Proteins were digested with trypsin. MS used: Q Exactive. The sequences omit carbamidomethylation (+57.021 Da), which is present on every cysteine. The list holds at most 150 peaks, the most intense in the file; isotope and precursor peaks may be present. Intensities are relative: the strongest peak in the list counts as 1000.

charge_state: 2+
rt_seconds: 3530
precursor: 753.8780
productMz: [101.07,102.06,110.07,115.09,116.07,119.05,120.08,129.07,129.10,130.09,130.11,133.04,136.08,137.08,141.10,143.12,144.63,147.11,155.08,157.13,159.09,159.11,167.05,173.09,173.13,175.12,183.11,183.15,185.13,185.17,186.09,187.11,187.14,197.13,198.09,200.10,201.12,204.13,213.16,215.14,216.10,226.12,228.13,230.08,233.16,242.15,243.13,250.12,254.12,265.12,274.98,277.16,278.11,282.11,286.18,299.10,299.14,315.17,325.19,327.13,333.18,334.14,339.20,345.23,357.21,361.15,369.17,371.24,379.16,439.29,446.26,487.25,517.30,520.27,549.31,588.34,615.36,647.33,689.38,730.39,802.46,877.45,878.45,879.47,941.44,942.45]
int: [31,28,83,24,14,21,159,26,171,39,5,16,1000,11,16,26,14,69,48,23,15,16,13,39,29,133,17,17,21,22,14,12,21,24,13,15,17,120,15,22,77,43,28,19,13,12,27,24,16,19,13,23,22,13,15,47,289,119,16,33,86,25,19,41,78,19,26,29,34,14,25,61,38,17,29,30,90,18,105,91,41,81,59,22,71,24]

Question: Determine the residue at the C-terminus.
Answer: K, that is, lysine.

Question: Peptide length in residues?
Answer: Its length is 13 residues.

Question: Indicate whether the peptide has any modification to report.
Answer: No, none.

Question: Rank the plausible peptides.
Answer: YYTNYITAAIEGK
Match probability: 99%

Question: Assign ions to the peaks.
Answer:
* 136.08 = imm(Y)
* 299.14 = a2
* 129.10 = y1-H2O
* 204.13 = y2
* 315.17 = y3-H2O
* 689.38 = y7
* 333.18 = y3
* 357.21 = int(ITAA)
* 216.10 = int(TN)
* 147.11 = y1
* 155.08 = int(TA-H2O)
* 802.46 = y8
* 130.09 = y1-NH3
* 173.09 = int(TA)
* 517.30 = y5
* 379.16 = int(YTN)
* 327.13 = b2
* 588.34 = y6
* 102.06 = imm(E)
* 243.13 = int(IE)
* 446.26 = y4
* 250.12 = int(NY-CO)
* 197.13 = int(IT-H2O)
* 157.13 = int(AI-CO)
* 278.11 = int(NY)
* 215.14 = int(IT)
* 185.13 = int(AI)
* 187.14 = int(IT-CO)
* 265.12 = int(YT)
* 198.09 = int(TN-H2O)
* 187.11 = y2-NH3
* 137.08 = imm(Y) isotope
* 130.11 = y1-H2O isotope
Probably co-isolated: VIAHQYGGDPGAVIFDAAQAVR, charge 3, m/z 752.39; its peaks: y1 175.12, y3 345.23, b5 549.31, y6 615.36, y7 730.39, y8 877.45, b9 941.44